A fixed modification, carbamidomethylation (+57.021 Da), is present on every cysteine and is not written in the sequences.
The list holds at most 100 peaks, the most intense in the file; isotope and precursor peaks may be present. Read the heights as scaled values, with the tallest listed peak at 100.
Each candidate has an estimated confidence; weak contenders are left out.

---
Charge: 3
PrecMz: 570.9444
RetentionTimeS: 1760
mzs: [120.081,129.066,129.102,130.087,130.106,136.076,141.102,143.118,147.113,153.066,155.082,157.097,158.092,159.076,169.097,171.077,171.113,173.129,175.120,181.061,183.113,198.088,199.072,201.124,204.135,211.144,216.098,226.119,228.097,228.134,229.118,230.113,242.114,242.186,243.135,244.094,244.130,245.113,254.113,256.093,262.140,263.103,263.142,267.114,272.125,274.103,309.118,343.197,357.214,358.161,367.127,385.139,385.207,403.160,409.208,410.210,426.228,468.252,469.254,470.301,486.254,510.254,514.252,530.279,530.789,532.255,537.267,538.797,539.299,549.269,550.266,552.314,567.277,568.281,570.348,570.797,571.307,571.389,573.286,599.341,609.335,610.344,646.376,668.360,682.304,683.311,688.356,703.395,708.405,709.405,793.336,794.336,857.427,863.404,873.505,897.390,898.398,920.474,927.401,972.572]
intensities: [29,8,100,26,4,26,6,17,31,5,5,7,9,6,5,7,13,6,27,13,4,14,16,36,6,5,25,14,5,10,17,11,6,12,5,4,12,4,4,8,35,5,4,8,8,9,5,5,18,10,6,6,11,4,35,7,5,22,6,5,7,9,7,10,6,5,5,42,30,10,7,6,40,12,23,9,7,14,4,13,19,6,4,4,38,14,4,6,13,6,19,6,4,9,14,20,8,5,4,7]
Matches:
- LKDLESQSQDGTFDK - 99%
Mods: none; Molecular formula: C72H115N19O29; Calculated mass: 1709.8108 Da; Precursor error: +0.3 ppm; Intensity explained: 44%; Bond coverage: 11 of 14; Protein: Small ribosomal subunit protein uS2 (rpsB, B4F2D3); Protein positions: 114-128; Protein's organism: Proteus mirabilis; Order not fixed by the main ion series: L1-K2, S6-Q7, S8-Q9
Peaks accounted for:
| m/z | ion |
|---|---|
| 120.08 | Imm-F |
| 129.10 | y1-H2O |
| 130.09 | y1-NH3 |
| 130.11 | y1-H2O M+1 |
| 147.11 | y1 |
| 242.19 | b2 |
| 244.13 | y2-H2O |
| 245.11 | y2-NH3 |
| 256.09 | internal-DGT-H2O |
| 262.14 | y2 |
| 263.14 | y2 M+1 |
| 274.10 | internal-DGT |
| 357.21 | b3 |
| 358.16 | internal-DLE |
| 409.21 | y3 |
| 410.21 | y3 M+1 |
| 470.30 | b4 |
| 486.25 | internal-KDLE |
| 510.25 | y4 |
| 549.27 | y5-H2O |
| 567.28 | y5 |
| 568.28 | y5 M+1 |
| 599.34 | b5 |
| 668.36 | b6-H2O |
| 682.30 | y6 |
| 683.31 | y6 M+1 |
| 793.34 | y7-NH3 |
| 794.34 | y7-NH3 M+1 |
| 897.39 | y8 |
| 898.40 | y8 M+1 |

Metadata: Species in the dataset: Candida albicans and Proteus mirabilis HI4320. The sample: strain: HI4320; medium: KBM cell culture medium; treatment: none (unconditioned medium); time: 5 h. Protease used: trypsin. Analysis was carried out on Q Exactive HF.